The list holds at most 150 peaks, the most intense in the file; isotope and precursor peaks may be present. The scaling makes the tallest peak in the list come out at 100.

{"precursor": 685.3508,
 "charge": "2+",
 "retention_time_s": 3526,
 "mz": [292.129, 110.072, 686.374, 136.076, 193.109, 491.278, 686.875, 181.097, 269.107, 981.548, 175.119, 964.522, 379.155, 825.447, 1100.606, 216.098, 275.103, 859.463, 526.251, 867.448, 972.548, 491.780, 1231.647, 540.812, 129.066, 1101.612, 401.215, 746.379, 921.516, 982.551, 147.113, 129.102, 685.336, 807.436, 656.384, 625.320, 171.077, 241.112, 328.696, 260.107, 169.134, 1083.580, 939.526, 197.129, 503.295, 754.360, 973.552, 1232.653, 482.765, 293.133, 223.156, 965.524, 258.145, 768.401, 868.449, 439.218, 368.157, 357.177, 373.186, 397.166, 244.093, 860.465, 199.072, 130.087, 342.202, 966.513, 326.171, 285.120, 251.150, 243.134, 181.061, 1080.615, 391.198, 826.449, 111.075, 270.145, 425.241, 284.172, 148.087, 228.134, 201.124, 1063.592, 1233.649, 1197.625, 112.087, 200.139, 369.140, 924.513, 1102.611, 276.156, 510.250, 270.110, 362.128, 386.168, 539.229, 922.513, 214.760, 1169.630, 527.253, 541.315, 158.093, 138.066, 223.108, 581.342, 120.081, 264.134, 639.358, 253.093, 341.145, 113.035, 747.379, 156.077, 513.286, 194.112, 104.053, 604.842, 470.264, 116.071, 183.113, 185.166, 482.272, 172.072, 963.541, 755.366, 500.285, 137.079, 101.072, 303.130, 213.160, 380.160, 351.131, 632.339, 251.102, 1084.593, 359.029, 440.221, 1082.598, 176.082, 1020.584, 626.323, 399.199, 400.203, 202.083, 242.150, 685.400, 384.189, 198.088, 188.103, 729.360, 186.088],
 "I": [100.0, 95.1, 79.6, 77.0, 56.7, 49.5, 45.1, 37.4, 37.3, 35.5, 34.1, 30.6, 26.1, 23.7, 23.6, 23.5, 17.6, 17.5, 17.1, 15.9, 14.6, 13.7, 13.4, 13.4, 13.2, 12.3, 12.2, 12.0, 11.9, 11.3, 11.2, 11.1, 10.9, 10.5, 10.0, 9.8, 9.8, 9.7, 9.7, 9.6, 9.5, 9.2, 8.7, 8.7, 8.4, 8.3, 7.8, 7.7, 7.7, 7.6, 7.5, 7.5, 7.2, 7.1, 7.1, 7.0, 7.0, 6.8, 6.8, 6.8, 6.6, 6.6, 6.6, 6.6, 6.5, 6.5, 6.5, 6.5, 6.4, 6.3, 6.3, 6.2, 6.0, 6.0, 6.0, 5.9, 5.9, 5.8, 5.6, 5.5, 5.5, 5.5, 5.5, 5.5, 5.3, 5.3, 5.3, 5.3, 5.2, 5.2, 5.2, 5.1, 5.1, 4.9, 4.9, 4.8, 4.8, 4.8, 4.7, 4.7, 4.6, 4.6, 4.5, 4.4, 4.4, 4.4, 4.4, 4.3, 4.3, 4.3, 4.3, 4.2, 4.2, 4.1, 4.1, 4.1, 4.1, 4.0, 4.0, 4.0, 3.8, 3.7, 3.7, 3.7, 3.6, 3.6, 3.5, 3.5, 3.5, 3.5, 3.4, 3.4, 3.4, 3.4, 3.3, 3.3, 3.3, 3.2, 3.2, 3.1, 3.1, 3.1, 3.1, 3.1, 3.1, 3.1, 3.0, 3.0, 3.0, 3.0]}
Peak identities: y(1) +K at 147.11 | y(2) +E at 276.16 | y(3) +Y at 439.22 | y(4) +S at 526.25 | y(5) +V at 625.32 | y(6) +E at 754.36 | y(7) +I at 867.45 | y(8) +V at 966.51 | b(2) +TN at 216.10 | b(3) +S at 303.13 | y(1)-H2O at 129.10 | y(1)-NH3 at 130.09 | y(2)-H2O at 258.15 | b(2)-H2O at 198.09 | b(2)-NH3 at 199.07 | b(3)-H2O at 285.12 | b(4)-H2O at 386.17 | a(2) at 188.10 | imm Y at 136.08 | imm Y 13C at 137.08 | y(3) 13C at 440.22 | y(4) 13C at 527.25 | y(5) 13C at 626.32 | y(6) 13C at 755.37 | y(7) 13C at 868.45
Candidate: TNSTVIEVSYEK [0.90]
Molecular formula: C59H96N14O23
Monoisotopic mass: 1368.6773 Da
Precursor mass error: +7.1 ppm
Share of listed intensity explained: 16%
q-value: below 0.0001
Observed mass: 1368.687 Da
Order taken from the database: T1-N2

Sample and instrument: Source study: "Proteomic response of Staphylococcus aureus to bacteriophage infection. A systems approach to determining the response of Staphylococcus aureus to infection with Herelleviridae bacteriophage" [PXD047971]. The sample was taken from Staphylococcus aureus. The peptides result from digestion with trypsin. The instrument used was Q Exactive HF.